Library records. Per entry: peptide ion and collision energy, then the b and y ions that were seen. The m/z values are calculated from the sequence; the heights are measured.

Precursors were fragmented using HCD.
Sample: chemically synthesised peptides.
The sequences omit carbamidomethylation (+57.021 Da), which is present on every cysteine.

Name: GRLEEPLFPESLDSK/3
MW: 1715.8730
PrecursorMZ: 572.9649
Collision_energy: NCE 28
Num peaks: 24
147.113 1 y1
214.130 1 b2
234.145 15 y2
293.153 1 b5++
327.214 1 b3
341.680 23 b6++
349.172 3 y3
388.195 70 y7++
398.222 12 b7++
456.257 3 b4
461.729 21 y8++
471.756 18 b8++
520.282 1 b9++
549.288 11 y5
566.798 2 y10++
585.299 20 b5
678.330 9 y6
682.352 7 b6
775.383 100 y7
795.436 77 b7
830.433 1 y14++
922.452 16 y8
942.504 32 b8
1035.536 1 y9

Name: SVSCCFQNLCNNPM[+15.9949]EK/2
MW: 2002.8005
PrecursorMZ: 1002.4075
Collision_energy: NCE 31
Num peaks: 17
147.113 3 y1
187.108 16 b2
274.140 9 b3
276.155 8 y2
423.191 4 y3
520.244 100 y4
634.286 25 y5
748.329 21 y6
869.328 4 b7
908.360 56 y7
909.357 18 y14++
983.371 3 b8
1021.444 26 y8
1096.455 4 b9
1135.487 37 y9
1263.546 20 y10
1410.614 11 y11

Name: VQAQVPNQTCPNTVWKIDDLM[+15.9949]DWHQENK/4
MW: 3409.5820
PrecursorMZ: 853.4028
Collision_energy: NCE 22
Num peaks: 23
228.134 12 b2
261.156 1 y2
299.171 6 b3
421.201 1 y6++
427.230 7 b4
526.298 21 b5
608.774 1 y9++
762.360 3 y18+++
815.704 1 y19+++
841.395 3 y6
849.386 12 y20+++
892.072 1 y21+++
937.431 3 y14++
956.422 5 y7
962.438 100 y23+++
995.460 13 y24+++
1038.147 4 y25+++
1061.826 18 y26+++
1094.510 1 y17++
1143.036 8 y18++
1223.052 3 y19++
1273.576 2 y20++
1443.153 3 y23++

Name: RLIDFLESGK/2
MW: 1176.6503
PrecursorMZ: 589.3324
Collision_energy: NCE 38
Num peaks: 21
147.113 33 y1
204.134 48 y2
270.192 3 b2
291.166 58 y3
323.190 1 b5++
379.732 1 b6++
383.277 7 b3
420.209 10 y4
444.253 1 b7++
454.740 1 y8++
498.303 100 b4
533.293 4 y5
645.372 65 b5
680.361 5 y6
758.456 33 b6
795.388 2 y7
887.499 31 b7
908.472 1 y8
974.531 6 b8
1021.556 1 y9
1031.552 7 b9

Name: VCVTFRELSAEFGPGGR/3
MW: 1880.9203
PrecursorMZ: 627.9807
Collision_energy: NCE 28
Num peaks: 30
175.119 1 y1
193.611 6 y4++
222.122 3 y5++
260.106 31 b2
289.162 2 y3
295.656 3 y6++
359.175 4 b3
386.215 13 y4
443.236 27 y5
446.721 4 b7++
503.263 1 b8++
546.779 1 b9++
582.298 1 b10++
590.305 23 y6
638.326 4 y12++
646.819 4 b11++
711.860 10 y13++
719.347 9 y7
720.353 4 b12++
762.384 53 y14++
763.392 9 b6
790.384 9 y8
811.918 100 y15++
877.416 13 y9
891.933 38 y16++
892.435 37 b7
1005.519 4 b8
1092.551 4 b9
1163.588 3 b10
1292.630 5 b11

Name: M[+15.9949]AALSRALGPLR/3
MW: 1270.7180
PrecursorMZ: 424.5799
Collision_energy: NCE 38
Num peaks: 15
175.119 100 y1
193.132 8 y3++
219.080 16 b2
288.203 14 y2
290.117 6 b3
385.256 21 y3
391.753 6 y7++
403.201 3 b4
435.269 58 y8++
442.277 69 y4
491.811 60 y9++
527.330 67 y10++
555.361 30 y5
562.849 38 y11++
626.398 54 y6